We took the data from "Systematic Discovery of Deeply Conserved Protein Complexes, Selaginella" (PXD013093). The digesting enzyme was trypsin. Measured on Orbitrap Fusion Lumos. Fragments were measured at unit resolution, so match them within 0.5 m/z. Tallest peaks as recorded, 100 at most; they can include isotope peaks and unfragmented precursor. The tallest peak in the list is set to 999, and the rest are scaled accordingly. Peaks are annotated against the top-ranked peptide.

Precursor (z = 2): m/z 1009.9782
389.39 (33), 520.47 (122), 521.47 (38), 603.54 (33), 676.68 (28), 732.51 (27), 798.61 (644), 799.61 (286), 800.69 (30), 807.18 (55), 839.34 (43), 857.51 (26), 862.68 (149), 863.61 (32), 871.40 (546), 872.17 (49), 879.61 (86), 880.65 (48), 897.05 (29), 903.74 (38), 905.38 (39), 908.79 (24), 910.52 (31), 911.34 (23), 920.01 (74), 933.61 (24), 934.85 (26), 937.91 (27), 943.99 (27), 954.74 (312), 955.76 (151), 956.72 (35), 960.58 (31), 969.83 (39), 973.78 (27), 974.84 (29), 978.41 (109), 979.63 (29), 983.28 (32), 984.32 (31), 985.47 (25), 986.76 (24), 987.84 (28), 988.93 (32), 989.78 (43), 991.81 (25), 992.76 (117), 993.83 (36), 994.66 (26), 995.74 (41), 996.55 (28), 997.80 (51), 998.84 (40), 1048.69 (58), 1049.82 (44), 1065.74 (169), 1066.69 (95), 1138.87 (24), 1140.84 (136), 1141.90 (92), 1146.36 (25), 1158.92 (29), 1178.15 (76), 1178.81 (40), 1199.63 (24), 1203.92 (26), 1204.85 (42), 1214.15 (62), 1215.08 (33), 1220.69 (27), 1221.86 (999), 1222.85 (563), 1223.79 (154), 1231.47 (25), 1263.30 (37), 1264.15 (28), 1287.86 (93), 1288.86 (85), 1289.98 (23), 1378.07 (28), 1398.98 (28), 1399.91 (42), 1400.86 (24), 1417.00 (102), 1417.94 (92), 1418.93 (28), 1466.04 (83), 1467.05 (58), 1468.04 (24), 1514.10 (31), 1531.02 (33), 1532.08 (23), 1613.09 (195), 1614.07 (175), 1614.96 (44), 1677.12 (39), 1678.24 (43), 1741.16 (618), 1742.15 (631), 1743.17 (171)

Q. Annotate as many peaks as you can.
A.
mz,ion
389.39,y3-H2O
603.54,b5
732.51,b6
798.61,y6
799.61,y6 iso1
871.40,b13^2
879.61,b7
880.65,b7 iso1
954.74,y7
955.76,y7 iso1
1048.69,b8-NH3
1049.82,b8-NH3 iso1
1065.74,b8
1066.69,b8 iso1
1140.84,y8
1141.90,y8 iso1
1204.85,b9-NH3
1221.86,b9
1222.85,b9 iso1
1287.86,y9
1288.86,y9 iso1
1398.98,y10-H2O
1399.91,y10-NH3
1400.86,y10-NH3 iso1
1417.00,y10
1417.94,y10 iso1
1466.04,b11
1467.05,b11 iso1
1613.09,b12
1614.07,b12 iso1
1677.12,y12
1678.24,y12 iso1
1741.16,b13
1742.15,b13 iso1

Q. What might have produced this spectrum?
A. NLDFLEM(ox)WRPFFQPY, 99%